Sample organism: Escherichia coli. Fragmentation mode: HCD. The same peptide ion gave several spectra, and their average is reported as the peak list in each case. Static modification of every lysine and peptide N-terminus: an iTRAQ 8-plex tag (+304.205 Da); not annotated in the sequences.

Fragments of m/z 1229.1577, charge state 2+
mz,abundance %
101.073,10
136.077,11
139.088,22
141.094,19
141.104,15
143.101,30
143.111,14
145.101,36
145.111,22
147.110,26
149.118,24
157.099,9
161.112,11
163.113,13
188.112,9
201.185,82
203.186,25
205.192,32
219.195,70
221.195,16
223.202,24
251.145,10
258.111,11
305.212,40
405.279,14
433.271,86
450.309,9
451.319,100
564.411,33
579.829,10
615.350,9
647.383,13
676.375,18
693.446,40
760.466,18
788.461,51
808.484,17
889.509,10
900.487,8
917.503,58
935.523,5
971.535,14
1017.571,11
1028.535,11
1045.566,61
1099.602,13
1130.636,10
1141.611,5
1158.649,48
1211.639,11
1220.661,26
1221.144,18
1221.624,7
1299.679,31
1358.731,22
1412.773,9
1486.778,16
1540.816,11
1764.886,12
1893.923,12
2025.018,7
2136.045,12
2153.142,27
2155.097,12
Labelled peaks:
451.319 y1
433.271 b1
1045.566 b6
917.503 b5
788.461 b4
1158.649 b7
305.212 cleaved tag
693.446 y3
564.411 y2
1299.679 y8
1220.661 prec-NH3²⁺
1358.731 b9
760.466 a4
1221.144 prec-NH3²⁺ iso1
808.484 y4
1486.778 b10
405.279 a1
971.535 y5
1099.602 y6
647.383 a3
1764.886 b12
1893.923 b13
258.111 internal EQ
1017.571 a6
136.077 imm(Y)
1540.816 y10
1028.535 b6-NH3
889.509 a5
101.073 imm(Q)
1412.773 y9
900.487 b5-NH3
2025.018 y14
1141.611 b7-NH3
Top hit: QNQLEQLAEQYDELK
Reliability: near certain
Modified residues: only the fixed ones
Molecular formula: C93[13C]14H173N27[15N]2O36
Share of listed intensity explained: 57%
Bonds covered: 11 of 14
From protein: DNA-directed RNA polymerase subunit beta (rpoB, P0A8V2)
Location: 1008-1022
Taxon: Escherichia coli